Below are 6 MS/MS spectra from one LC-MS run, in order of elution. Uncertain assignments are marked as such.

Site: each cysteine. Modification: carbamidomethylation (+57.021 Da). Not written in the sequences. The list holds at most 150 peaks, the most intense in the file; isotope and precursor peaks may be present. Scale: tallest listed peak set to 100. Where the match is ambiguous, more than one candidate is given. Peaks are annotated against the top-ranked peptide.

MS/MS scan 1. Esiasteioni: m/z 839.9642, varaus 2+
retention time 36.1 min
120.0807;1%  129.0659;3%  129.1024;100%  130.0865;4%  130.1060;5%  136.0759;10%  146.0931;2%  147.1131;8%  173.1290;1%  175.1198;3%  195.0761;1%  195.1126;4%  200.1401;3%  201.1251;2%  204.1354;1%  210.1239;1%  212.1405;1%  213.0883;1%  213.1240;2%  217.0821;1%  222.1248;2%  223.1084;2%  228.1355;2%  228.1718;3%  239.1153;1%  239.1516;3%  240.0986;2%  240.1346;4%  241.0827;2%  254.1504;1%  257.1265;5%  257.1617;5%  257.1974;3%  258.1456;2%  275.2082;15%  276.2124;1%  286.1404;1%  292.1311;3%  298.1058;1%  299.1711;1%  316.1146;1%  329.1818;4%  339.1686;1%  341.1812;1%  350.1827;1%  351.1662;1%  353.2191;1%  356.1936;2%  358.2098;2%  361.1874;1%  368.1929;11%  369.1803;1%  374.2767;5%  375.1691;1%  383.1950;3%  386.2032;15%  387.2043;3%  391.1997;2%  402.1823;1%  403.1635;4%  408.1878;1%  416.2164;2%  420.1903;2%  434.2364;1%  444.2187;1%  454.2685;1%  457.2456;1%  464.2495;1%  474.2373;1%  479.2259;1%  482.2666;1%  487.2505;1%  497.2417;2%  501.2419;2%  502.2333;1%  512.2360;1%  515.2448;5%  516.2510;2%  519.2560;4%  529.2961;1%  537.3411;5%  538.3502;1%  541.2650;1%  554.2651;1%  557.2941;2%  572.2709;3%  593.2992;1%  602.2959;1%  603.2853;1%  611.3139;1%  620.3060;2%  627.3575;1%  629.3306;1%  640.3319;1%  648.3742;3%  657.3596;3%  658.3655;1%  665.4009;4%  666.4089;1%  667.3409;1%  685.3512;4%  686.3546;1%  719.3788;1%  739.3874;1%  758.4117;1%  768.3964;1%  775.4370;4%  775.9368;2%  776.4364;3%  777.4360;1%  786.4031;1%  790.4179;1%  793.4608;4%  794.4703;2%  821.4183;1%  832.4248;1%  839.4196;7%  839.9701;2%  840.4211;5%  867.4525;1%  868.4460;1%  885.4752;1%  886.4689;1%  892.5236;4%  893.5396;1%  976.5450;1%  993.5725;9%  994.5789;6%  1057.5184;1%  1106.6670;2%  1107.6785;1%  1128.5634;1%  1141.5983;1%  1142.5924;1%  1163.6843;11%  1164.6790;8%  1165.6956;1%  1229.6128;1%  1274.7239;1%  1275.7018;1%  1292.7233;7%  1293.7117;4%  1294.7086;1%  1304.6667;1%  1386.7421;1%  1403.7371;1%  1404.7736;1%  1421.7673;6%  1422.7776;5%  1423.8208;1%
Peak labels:
147.1131	y1 +K
275.2082	y2 +K
374.2767	y3 +V
537.3411	y4 +Y
665.4009	y5 +Q
793.4608	y6 +Q
892.5236	y7 +V
993.5725	y8 +T
1106.6670	y9 +I
1163.6843	y10 +G
1292.7233	y11 +E
1421.7673	y12 +E
775.4370	y13^2 +K
129.0659	b2 +GA
257.1617	b3 +K
386.2032	b4 +E
515.2448	b5 +E
572.2709	b6 +G
685.3512	b7 +I
786.4031	b8 +T
885.4752	b9 +V
1141.5983	b11 +QQ
1304.6667	b12 +Y
1403.7371	b13 +V
129.1024	y1-H2O
130.0865	y1-NH3
257.1974	y2-H2O
648.3742	y5-NH3
976.5450	y8-NH3
1274.7239	y11-H2O
1275.7018	y11-NH3
239.1516	b3-H2O
240.1346	b3-NH3
368.1929	b4-H2O
369.1803	b4-NH3
497.2417	b5-H2O
554.2651	b6-H2O
667.3409	b7-H2O
768.3964	b8-H2O
867.4525	b9-H2O
434.2364	b9-H2O^2
358.2098	a4
487.2505	a5
657.3596	a7
758.4117	a8
173.1290	internal TV-CO
200.1401	internal AK
201.1251	internal TV
228.1355	internal VQ
228.1718	internal VK
257.1265	internal QQ
258.1456	internal KE
292.1311	internal QY
298.1058	internal EEG-H2O
316.1146	internal EEG
329.1818	internal AKE
356.1936	internal VQQ
391.1997	internal QYV
420.1903	internal QQY
519.2560	internal VQQY
136.0759	imm. Y
130.1060	y1-H2O M+1
276.2124	y2 M+1
387.2043	b4 M+1
516.2510	b5 M+1
658.3655	a7 M+1
666.4089	y5 M+1
686.3546	b7 M+1
775.9368	y13^2 M+1
776.4364	y13^2 M+2
794.4703	y6 M+1
994.5789	y8 M+1
1107.6785	y9 M+1
1142.5924	b11 M+1
1164.6790	y10 M+1
1422.7776	y12 M+1
Hits:
  GAKEEGITVQQYVKK as its M+1 isotope (0.99)
Modified residues: none

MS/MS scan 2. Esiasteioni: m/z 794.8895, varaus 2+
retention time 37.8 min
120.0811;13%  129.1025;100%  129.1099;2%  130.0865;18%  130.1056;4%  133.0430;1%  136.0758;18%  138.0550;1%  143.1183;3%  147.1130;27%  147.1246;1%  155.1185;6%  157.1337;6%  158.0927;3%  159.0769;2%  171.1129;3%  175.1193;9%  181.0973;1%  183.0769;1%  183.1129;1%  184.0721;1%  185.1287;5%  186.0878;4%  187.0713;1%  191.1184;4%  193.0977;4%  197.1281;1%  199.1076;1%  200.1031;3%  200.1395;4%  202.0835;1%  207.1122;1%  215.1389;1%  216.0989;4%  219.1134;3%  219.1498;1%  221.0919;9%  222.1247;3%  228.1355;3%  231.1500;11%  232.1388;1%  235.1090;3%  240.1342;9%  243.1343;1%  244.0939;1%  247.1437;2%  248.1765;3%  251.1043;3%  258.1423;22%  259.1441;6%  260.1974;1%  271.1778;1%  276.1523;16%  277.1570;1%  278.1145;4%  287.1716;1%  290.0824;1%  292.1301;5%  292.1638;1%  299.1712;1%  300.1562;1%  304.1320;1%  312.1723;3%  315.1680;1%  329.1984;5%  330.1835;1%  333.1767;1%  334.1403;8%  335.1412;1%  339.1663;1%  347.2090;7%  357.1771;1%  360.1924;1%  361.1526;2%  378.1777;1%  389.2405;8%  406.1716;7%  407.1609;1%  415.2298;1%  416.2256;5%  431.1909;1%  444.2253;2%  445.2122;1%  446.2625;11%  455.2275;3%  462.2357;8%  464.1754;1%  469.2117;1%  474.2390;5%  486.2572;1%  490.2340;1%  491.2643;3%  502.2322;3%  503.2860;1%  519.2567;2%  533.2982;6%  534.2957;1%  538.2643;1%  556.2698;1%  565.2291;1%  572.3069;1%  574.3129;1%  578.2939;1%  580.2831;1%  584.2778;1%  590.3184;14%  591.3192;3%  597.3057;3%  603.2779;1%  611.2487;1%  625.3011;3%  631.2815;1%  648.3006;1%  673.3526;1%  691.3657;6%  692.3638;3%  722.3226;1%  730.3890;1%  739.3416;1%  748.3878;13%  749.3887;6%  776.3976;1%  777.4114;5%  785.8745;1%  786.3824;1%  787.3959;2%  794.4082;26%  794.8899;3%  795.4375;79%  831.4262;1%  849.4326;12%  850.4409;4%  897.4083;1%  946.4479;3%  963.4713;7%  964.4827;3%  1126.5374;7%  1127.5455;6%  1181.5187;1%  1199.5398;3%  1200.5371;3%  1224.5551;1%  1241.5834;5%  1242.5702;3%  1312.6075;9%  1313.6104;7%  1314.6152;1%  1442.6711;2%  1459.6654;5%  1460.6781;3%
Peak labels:
147.1130	y1 +K
276.1523	y2 +E
389.2405	y3 +L
446.2625	y4 +G
533.2982	y5 +S
590.3184	y6 +G
691.3657	y7 +T
748.3878	y8 +G
849.4326	y9 +T
963.4713	y10 +N
1126.5374	y11 +Y
1241.5834	y12 +D
1459.6654	y14 +FA
347.2090	b3 +KFA
462.2357	b4 +D
625.3011	b5 +Y
739.3416	b6 +N
897.4083	b8 +TG
1199.5398	b12
1312.6075	b13 +L
129.1025	y1-H2O
130.0865	y1-NH3
258.1423	y2-H2O
572.3069	y6-H2O
673.3526	y7-H2O
831.4262	y9-H2O
946.4479	y10-NH3
1224.5551	y12-NH3
1442.6711	y14-NH3
329.1984	b3-H2O
330.1835	b3-NH3
444.2253	b4-H2O
445.2122	b4-NH3
722.3226	b6-NH3
1181.5187	b12-H2O
648.3006	b13-NH3^2
248.1765	a2
597.3057	a5
785.8745	parent-NH3^2
143.1183	internal GL-CO
159.0769	internal TG
171.1129	internal GL
184.0721	internal GSG-H2O
187.0713	internal AD
191.1184	internal FA-CO
202.0835	internal GSG
215.1389	internal LE-CO
216.0989	internal NT
219.1134	internal FA
243.1343	internal LE
278.1145	internal YN
300.1562	internal GLE
315.1680	internal GSGL
334.1403	internal FAD
464.1754	internal ADYN
120.0811	imm. F
136.0758	imm. Y
130.1056	y1-H2O M+1
259.1441	y2-H2O M+1
277.1570	y2 M+1
335.1412	internal FAD M+1
591.3192	y6 M+1
692.3638	y7 M+1
749.3887	y8 M+1
786.3824	parent-NH3^2 M+1
850.4409	y9 M+1
964.4827	y10 M+1
1127.5455	y11 M+1
1200.5371	b12 M+1
1313.6104	b13 M+1
1314.6152	b13 M+2
1460.6781	y14 M+1
Hits:
  KFADYNTGTGSGLEK as its M+1 isotope (0.99)
Modified residues: none

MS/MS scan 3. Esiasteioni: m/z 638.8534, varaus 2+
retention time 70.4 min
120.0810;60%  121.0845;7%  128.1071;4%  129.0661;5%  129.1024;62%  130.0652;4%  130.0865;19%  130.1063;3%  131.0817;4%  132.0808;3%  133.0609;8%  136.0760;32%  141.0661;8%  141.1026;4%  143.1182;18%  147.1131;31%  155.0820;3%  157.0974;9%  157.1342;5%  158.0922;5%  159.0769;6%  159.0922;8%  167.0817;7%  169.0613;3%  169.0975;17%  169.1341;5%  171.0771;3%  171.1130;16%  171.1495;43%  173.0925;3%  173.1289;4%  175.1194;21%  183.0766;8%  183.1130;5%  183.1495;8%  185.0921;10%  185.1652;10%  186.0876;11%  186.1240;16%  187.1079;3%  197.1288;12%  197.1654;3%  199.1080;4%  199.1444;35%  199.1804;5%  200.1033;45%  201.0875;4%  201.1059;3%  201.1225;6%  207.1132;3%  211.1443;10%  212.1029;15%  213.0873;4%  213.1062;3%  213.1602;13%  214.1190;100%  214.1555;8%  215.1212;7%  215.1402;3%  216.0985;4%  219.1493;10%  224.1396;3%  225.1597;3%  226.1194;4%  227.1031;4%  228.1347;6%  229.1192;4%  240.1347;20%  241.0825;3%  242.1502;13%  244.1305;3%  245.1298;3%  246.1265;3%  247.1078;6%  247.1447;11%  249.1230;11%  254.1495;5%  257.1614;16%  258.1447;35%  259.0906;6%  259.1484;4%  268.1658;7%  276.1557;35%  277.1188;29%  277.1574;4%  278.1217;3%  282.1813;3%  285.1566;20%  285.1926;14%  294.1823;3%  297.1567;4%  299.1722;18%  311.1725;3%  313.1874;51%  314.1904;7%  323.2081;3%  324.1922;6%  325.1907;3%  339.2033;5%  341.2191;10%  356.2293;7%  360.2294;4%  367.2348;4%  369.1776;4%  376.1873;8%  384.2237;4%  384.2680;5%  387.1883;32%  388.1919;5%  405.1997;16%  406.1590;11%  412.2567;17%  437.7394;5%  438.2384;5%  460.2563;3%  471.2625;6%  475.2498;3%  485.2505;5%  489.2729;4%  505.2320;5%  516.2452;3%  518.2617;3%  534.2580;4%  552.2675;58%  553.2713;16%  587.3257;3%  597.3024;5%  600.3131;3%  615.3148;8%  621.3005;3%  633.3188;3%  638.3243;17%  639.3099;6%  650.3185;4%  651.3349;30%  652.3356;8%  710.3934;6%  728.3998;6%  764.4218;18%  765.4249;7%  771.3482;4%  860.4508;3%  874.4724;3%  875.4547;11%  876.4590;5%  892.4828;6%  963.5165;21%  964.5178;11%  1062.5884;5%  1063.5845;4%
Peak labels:
147.1131	y1 +K
276.1557	y2 +E
405.1997	y3 +E
552.2675	y4 +F
651.3349	y5 +V
764.4218	y6 +L
892.4828	y7 +Q
963.5165	y8 +A
1062.5884	y9 +V
214.1190	b3 +GGV
313.1874	b4 +V
384.2237	b5 +A
129.1024	y1-H2O
130.0865	y1-NH3
258.1447	y2-H2O
387.1883	y3-H2O
534.2580	y4-H2O
874.4724	y7-H2O
875.4547	y7-NH3
437.7394	y7-H2O^2
186.1240	a3
285.1926	a4
356.2293	a5
299.1722	internal VAQ
341.2191	internal QLV
360.2294	internal LVF
376.1873	internal VFE
406.1590	internal FEE
412.2567	internal VAQL
489.2729	internal LVFE
505.2320	internal VFEE
120.0810	imm. F
121.0845	imm. F M+1
130.1063	y1-H2O M+1
215.1212	b3 M+1
259.1484	y2-H2O M+1
277.1574	y2 M+1
314.1904	b4 M+1
388.1919	y3-H2O M+1
438.2384	y7-H2O^2 M+1
553.2713	y4 M+1
652.3356	y5 M+1
765.4249	y6 M+1
876.4590	y7-NH3 M+1
964.5178	y8 M+1
1063.5845	y9 M+1
Hits:
  GGVVAQLVFEEK as its M+1 isotope (0.99)
Modified residues: none

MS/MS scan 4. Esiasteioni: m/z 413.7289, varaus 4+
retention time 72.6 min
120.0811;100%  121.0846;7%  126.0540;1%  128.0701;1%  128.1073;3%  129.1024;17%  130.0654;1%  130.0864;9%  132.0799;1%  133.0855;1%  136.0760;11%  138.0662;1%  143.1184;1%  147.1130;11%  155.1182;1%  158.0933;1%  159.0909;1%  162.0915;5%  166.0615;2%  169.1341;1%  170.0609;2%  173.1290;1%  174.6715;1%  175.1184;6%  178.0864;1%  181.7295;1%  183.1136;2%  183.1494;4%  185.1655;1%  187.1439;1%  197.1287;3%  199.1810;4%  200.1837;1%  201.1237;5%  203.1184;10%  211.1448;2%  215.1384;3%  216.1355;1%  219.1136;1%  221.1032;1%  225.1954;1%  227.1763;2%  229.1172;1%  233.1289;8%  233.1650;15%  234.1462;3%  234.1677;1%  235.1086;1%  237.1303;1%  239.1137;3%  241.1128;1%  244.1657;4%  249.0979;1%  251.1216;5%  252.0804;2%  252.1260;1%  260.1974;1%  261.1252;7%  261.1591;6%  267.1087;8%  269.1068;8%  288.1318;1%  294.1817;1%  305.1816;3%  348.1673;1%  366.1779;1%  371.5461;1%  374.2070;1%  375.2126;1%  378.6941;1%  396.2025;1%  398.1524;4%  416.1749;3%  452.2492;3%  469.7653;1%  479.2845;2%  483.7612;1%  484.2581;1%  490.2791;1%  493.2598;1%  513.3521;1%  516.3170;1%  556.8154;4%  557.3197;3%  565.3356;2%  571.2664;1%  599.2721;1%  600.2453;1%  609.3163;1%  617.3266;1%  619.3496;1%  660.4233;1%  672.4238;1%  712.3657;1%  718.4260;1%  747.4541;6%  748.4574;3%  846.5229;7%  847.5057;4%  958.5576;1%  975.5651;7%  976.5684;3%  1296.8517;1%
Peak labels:
147.1130	y1 +K
260.1974	y2 +I
513.3521	y4 +RP
660.4233	y5 +F
747.4541	y6 +S
846.5229	y7 +V
975.5651	y8 +E
556.8154	y9^2 +H
371.5461	y9^3
261.1591	b2 +FL
129.1024	y1-H2O
130.0864	y1-NH3
479.2845	y8-H2O^2
233.1650	a2
183.1494	internal PI-CO
201.1237	internal EV-CO
211.1448	internal PI
229.1172	internal EV
235.1086	internal SF
239.1137	internal HE-CO
241.1128	internal MH-CO
249.0979	internal HE-H2O
267.1087	internal HE
269.1068	internal MH
348.1673	internal HEV-H2O
366.1779	internal HEV
398.1524	internal MHE
416.1749	internal FMH
490.2791	internal VSFR
120.0811	imm. F
121.0846	imm. F M+1
234.1677	a2 M+1
557.3197	y9^2 M+1
748.4574	y6 M+1
976.5684	y8 M+1
Hits:
  FLFMHEVSFRPIK as its M+1 isotope (0.99)
Modified residues: none

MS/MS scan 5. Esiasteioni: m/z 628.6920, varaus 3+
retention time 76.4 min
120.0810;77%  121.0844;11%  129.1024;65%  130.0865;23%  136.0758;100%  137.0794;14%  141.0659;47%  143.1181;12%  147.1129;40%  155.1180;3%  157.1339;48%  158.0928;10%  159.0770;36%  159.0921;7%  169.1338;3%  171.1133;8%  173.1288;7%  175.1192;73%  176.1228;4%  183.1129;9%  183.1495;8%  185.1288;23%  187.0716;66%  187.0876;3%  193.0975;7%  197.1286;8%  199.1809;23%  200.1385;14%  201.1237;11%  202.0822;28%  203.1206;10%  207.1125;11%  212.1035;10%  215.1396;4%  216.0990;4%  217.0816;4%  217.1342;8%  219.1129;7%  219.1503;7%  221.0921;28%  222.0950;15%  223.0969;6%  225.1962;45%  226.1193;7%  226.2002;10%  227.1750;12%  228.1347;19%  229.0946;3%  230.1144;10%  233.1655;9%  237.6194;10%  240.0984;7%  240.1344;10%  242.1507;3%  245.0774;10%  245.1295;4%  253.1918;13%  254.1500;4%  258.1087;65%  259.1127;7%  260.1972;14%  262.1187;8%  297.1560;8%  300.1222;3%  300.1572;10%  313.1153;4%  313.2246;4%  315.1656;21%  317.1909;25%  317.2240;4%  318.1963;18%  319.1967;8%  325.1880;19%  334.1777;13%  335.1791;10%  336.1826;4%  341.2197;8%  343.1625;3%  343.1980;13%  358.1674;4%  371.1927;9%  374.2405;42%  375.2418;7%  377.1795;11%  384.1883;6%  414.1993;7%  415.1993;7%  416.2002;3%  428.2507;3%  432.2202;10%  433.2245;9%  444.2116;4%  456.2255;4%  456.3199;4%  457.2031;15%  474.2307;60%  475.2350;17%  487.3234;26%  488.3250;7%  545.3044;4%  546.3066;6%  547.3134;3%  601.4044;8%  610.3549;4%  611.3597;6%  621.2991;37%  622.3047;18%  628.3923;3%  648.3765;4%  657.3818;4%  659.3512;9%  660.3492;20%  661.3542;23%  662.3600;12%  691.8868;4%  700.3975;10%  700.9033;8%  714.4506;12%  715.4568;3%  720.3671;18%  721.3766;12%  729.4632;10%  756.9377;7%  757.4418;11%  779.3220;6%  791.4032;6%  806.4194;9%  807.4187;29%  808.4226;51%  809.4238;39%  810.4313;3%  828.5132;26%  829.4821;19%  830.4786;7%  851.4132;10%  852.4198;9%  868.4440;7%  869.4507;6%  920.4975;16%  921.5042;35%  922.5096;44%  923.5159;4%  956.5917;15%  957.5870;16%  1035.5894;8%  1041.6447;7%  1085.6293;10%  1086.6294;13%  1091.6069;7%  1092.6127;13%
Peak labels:
147.1129	y1 +K
260.1972	y2 +L
374.2405	y4 +GG
487.3234	y5 +L
714.4506	y7 +NI
956.5917	y9 +KN
1085.6293	y10 +E
700.3975	y13^2 +SNL
756.9377	y14^2 +L
187.0716	b2 +AD
258.1087	b3 +A
371.1927	b4 +I
129.1024	y1-H2O
130.0865	y1-NH3
648.3765	y12-NH3^2
691.8868	y13-NH3^2
240.0984	b3-H2O
159.0770	a2
230.1144	a3
343.1980	a4
228.1347	internal LGG
297.1560	internal LSN-H2O
300.1572	internal DAI
315.1656	internal LSN
341.2197	internal NIL
428.2507	internal ILSN
444.2116	internal SNLE
259.1127	b3 M+1
375.2418	y4 M+1
488.3250	y5 M+1
700.9033	y13^2 M+1
715.4568	y7 M+1
757.4418	y14^2 M+1
957.5870	y9 M+1
1086.6294	y10 M+1
Hits:
  ADAILSNLEKNNILGGLK as its M+1 isotope (0.98)
Modified residues: none

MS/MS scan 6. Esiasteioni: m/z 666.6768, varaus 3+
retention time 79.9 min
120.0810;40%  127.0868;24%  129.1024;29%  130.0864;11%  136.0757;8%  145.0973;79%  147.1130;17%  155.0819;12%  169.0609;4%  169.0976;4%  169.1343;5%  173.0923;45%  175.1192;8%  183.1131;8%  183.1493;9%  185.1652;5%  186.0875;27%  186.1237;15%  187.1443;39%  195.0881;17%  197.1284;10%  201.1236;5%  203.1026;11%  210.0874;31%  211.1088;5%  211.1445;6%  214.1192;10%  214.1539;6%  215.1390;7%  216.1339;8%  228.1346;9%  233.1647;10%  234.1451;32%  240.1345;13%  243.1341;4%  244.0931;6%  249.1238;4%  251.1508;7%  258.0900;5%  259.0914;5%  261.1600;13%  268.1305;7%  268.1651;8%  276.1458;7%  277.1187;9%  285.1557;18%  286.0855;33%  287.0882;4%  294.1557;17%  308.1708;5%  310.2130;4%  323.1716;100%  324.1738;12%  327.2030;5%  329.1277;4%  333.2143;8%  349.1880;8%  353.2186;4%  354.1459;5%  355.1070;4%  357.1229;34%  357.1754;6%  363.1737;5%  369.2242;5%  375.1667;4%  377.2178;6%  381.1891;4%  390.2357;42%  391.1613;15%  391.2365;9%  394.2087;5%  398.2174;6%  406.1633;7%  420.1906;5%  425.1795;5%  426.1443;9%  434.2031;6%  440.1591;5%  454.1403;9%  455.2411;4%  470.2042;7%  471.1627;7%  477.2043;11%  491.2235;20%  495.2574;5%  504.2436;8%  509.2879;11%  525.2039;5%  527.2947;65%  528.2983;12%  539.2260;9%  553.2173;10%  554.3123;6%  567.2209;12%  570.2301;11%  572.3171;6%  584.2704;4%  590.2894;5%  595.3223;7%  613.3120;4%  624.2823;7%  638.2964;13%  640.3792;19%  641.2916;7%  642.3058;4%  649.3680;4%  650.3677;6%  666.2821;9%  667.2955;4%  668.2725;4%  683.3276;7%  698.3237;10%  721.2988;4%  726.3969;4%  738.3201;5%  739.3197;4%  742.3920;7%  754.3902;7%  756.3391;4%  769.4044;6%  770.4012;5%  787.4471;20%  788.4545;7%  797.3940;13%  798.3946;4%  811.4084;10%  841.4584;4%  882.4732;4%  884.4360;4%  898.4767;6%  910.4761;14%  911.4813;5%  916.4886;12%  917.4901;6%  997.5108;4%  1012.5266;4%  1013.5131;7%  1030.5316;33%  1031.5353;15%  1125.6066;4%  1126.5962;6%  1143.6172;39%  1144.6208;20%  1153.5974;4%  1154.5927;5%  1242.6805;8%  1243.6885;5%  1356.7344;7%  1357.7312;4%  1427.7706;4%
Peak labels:
147.1130	y1 +K
234.1451	y2 +S
333.2143	y3 +V
390.2357	y4 +G
527.2947	y5 +H
640.3792	y6 +L
787.4471	y7 +F
916.4886	y8 +E
1030.5316	y9 +N
1143.6172	y10 +L
572.3171	y10^2
1242.6805	y11 +V
1356.7344	y12 +N
1427.7706	y13 +A
173.0923	b2 +AT
756.3391	b8
129.1024	y1-H2O
130.0864	y1-NH3
216.1339	y2-H2O
509.2879	y5-H2O
898.4767	y8-H2O
1012.5266	y9-H2O
1013.5131	y9-NH3
1125.6066	y10-H2O
1126.5962	y10-NH3
155.0819	b2-H2O
268.1651	b3-H2O
624.2823	b7-H2O
738.3201	b8-H2O
145.0973	a2
268.1305	internal LD[-18.0106]G
285.1557	internal ANV
286.0855	internal D[-18.0106]GM
294.1557	internal HGV
308.1708	internal LHG
327.2030	internal NVL
357.1229	internal D[-18.0106]GMA
357.1754	internal LNE
381.1891	internal HGVS
391.1613	internal NEF
398.2174	internal FLH
455.2411	internal FLHG
504.2436	internal LNEF
120.0810	imm. F
287.0882	internal D[-18.0106]GM M+1
391.2365	y4 M+1
528.2983	y5 M+1
739.3197	b8-H2O M+1
788.4545	y7 M+1
917.4901	y8 M+1
1031.5353	y9 M+1
1144.6208	y10 M+1
1243.6885	y11 M+1
1357.7312	y12 M+1
Hits:
  ATLD[-18.0106]GMANVLNEFLHGVSK (0.80)

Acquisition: The biological source of the sample is Treponema denticola ATCC 35405. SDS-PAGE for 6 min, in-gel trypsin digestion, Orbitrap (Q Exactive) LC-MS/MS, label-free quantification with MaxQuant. Sample conditions: strain: ATCC 35405. For digestion, trypsin was used. Which instrument and fragmentation? Q Exactive and HCD.